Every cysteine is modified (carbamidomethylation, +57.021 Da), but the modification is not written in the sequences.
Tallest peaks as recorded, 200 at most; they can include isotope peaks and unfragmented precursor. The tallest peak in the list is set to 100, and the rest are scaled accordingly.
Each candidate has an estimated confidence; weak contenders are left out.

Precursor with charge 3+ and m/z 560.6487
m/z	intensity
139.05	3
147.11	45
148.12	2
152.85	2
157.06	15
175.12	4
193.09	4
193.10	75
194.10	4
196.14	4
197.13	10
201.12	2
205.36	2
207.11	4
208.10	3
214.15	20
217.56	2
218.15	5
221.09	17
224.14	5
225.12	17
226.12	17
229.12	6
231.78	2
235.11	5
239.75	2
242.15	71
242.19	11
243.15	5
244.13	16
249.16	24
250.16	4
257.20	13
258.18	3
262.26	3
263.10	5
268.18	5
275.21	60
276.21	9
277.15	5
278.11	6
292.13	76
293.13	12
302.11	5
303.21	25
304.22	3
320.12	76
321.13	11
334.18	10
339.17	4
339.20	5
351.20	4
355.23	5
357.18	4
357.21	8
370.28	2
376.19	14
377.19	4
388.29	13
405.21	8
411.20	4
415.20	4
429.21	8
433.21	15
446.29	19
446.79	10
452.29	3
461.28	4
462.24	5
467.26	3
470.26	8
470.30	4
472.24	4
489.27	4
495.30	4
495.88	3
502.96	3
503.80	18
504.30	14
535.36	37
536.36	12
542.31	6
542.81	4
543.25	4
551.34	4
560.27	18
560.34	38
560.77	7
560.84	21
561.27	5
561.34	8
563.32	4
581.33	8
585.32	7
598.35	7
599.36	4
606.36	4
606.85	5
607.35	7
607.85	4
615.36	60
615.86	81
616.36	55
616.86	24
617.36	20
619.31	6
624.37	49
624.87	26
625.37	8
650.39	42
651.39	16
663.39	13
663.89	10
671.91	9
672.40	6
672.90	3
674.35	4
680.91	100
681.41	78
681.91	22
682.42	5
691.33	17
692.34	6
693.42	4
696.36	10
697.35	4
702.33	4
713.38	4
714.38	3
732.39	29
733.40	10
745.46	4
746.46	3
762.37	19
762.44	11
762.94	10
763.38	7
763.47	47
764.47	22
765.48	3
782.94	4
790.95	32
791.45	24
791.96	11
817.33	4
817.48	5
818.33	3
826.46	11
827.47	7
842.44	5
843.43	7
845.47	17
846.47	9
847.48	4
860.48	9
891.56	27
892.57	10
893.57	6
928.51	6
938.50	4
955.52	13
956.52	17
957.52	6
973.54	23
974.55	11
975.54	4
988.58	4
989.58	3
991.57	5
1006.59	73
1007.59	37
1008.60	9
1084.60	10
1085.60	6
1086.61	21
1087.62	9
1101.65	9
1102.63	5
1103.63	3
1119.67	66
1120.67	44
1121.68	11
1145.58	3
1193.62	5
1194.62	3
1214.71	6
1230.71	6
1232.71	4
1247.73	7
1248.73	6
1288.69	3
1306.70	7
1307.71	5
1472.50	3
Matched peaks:
mz,ion
139.05,b2-H2O
147.11,y1
148.12,y1 isotope
157.06,b2
193.10,GY-CO internal
194.10,GY-CO internal isotope
201.12,ID-CO internal
214.15,LQ-CO internal
221.09,GY internal
229.12,ID internal
235.11,DF-CO internal
242.15,LQ internal
242.19,KL internal
243.15,LQ internal isotope
244.13,DK internal
249.16,YL-CO internal
250.16,YL-CO internal isotope
257.20,y2-H2O
258.18,y2-NH3
263.10,DF internal
268.18,y4^2+
275.21,y2
276.21,y2 isotope
277.15,YL internal
292.13,a3
293.13,a3 isotope
302.11,b3-H2O
320.12,b3
321.13,b3 isotope
334.18,GYL internal
355.23,LQI internal
357.18,QID internal
357.21,IDK internal
370.28,y3-H2O
376.19,LDF internal
377.19,LDF internal isotope
388.29,y3
405.21,a4
415.20,b4-H2O
433.21,b4
446.29,y7^2+
446.79,y7^2+ isotope
462.24,GYLQ internal
470.26,LQID internal
470.30,IDKL internal
472.24,DKLD internal
489.27,LDFI internal
503.80,y8^2+
504.30,y8^2+ isotope
535.36,y4
536.36,y4 isotope
543.25,b5-H2O
551.34,y9-H2O^2+
615.36,y10-H2O^2+
615.86,y10-NH3^2+
616.36,y10-NH3^2+ isotope
616.86,y10-NH3^2+ 2nd isotope
617.36,y10-NH3^2+ 3rd isotope
624.37,y10^2+
624.87,y10^2+ isotope
625.37,y10^2+ 2nd isotope
650.39,y5
651.39,y5 isotope
671.91,y11-H2O^2+
672.40,y11-H2O^2+ isotope
672.90,y11-H2O^2+ 2nd isotope
674.35,b6
680.91,y11^2+
681.41,y11^2+ isotope
681.91,y11^2+ 2nd isotope
682.42,y11^2+ 3rd isotope
745.46,y6-H2O
746.46,y6-H2O isotope
762.44,y12^2+
762.94,y12^2+ isotope
763.47,y6
764.47,y6 isotope
765.48,y6 2nd isotope
790.95,y13^2+
791.45,y13^2+ isotope
791.96,y13^2+ 2nd isotope
891.56,y7
892.57,y7 isotope
893.57,y7 2nd isotope
988.58,y8-H2O
989.58,y8-H2O isotope
1006.59,y8
1007.59,y8 isotope
1008.60,y8 2nd isotope
1101.65,y9-H2O
1119.67,y9
1120.67,y9 isotope
1121.68,y9 2nd isotope
1145.58,b10
1230.71,y10-NH3
1247.73,y10
1248.73,y10 isotope
Candidates, best first: {"(ac)-GGYLQIDKLDFIKK": 0.85, "other": 0.15}
Mods: acetylation on the N-terminus; Chemical formula: C79H126N18O22; Mass error: -3.1 ppm; Explained intensity: 73%; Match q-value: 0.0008; Source protein: Porin (Fjoh_1779, A5FJ03); Residues: 141-154; Neutral mass: 1678.924 Da

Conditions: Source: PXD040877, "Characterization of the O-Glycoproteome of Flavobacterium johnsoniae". The material is from Flavobacterium johnsoniae UW101. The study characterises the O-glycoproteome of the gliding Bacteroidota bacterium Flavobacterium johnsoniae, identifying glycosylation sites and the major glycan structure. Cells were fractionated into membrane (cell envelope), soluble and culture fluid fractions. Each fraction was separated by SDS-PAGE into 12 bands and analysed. Recorded for this sample: strain: UW101; extract: SDS-PAGE gel bands, trypsin digest. Digestion enzyme: trypsin. Instrument for these spectra: Orbitrap Fusion Lumos.